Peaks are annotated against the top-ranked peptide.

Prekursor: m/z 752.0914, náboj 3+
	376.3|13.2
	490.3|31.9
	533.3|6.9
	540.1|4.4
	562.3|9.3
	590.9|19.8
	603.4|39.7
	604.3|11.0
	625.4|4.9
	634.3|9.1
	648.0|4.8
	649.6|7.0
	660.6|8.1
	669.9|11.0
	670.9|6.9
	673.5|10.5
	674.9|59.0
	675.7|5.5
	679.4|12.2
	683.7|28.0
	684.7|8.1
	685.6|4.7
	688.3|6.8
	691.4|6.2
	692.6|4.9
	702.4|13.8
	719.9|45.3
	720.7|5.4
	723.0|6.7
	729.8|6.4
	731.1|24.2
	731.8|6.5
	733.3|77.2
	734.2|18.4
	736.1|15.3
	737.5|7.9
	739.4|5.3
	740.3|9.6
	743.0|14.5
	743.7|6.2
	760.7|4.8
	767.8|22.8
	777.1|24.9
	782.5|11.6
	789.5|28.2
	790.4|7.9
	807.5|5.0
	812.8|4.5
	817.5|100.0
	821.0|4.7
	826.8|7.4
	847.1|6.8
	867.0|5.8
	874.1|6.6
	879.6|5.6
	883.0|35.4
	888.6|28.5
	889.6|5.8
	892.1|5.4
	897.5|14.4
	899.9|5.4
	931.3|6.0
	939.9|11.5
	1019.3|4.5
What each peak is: [(376.3, "y1"), (490.3, "y2"), (533.3, "b8++"), (590.9, "b9++"), (603.4, "y3"), (604.3, "y3 isotope"), (634.3, "b10++"), (674.9, "b11-H2O++"), (679.4, "y11++"), (702.4, "y4"), (733.3, "b12++"), (777.1, "b13++"), (782.5, "y13-H2O++"), (789.5, "y5"), (790.4, "y5 isotope"), (817.5, "b14-H2O++"), (883.0, "b15++"), (888.6, "y6"), (889.6, "y6 isotope"), (897.5, "b6 or y15++"), (939.9, "b16++")]
Peptide: [+229.1629]-C[+57.0215]AIVSHPADSVVSVLNK[+229.1629] (0.99)
Mods: a TMT 6/10/11-plex tag on the N-terminus, carbamidomethylation on C1 and a TMT 6/10/11-plex tag on K17 | Chemical formula: C93[13C]8H170N24[15N]2O29S | Calculated mass: 2253.2557 Da | Precursor mass error: -1.5 ppm | From protein: Solute carrier family 25 member 3 (SLC25A3, Q00325) | Taxon: Homo sapiens | Measured neutral mass: 2253.252 Da | Residues whose order the peaks leave open: C1-H6, P7-A8

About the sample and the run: Material from Homo sapiens was analysed. Recorded for this sample: fraction: 18. Proteins were digested with trypsin. The spectra come from Orbitrap Fusion Lumos, and fragmentation was by CID. MS2 resolution: low (0.5 m/z tolerance).